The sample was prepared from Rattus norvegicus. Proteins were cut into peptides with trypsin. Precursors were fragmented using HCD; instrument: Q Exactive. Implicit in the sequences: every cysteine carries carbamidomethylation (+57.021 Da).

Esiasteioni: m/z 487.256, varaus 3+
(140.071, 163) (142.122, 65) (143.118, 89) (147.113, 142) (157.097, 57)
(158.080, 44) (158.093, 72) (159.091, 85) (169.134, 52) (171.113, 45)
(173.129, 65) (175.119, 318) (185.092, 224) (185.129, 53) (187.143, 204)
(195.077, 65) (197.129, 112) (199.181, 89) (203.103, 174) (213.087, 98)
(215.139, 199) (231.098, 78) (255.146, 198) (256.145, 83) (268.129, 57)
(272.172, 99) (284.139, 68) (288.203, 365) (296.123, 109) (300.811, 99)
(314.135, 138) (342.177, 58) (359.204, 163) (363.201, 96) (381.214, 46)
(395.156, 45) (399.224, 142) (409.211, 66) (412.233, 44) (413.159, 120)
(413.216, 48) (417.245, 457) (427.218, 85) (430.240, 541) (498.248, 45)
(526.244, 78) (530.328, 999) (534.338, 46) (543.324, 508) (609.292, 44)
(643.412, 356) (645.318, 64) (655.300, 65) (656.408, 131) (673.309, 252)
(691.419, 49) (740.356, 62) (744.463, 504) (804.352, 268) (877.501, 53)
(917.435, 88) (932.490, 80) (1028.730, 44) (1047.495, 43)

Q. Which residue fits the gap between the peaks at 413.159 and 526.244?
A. The gap is 113.085, which matches leucine or isoleucine (L/I), residue mass 113.084.

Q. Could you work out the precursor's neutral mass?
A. 1458.746 Da, found by subtracting 1.00728 from the m/z and multiplying the difference by 3.

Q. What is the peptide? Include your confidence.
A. {"M(ox)QHLFMILASPR": "very high, 99%"}

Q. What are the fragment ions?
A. y1 (175.119) | y2 (272.172) | y3 (359.204) | y4 (430.240) | y5 (543.324) | y6 (656.408) | b3 (413.159) | b4 (526.244) | b5 (673.309) | b6 (804.352) | b7 (917.435) | y1-NH3 (158.093) | y2-NH3 (255.146) | y3-NH3 (342.177) | y4-H2O (412.233) | y4-NH3 (413.216) | b5-H2O (655.300) | b6-CH4SO (740.356) | a4 (498.248) | a5 (645.318)

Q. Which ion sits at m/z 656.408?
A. Ion y6 is the peak at m/z 656.408: the last 6 residues (ILASPR), charge 1+.

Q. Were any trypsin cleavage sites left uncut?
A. Missed cleavages: none.

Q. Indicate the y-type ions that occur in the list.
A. y1, y2, y3, y4, y5 and y6.

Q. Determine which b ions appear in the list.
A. b3, b4, b5, b6 and b7.